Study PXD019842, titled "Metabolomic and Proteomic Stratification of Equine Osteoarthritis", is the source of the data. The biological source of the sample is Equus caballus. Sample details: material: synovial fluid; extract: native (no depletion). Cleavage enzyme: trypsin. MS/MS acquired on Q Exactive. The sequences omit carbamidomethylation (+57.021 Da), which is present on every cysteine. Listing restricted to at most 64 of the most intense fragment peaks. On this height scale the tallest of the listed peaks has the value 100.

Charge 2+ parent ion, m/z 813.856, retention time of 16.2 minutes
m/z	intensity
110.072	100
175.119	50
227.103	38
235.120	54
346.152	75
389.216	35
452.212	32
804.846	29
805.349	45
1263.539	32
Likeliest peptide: HPEAQEDQSTDVDR
Estimated probability: 90%
Competing matches: none
Mods: none | Organism: Equus caballus | Order not shown by the fragments: H1-P2, A4-D11, V12-D13
Labelled peaks: y1 175.119; y3 389.216; y11 1263.539; b2 235.120; b3-18 346.152; prec-18^2+ 804.846; prec-17^2+ 805.349; internal PE 227.103; imm. H 110.072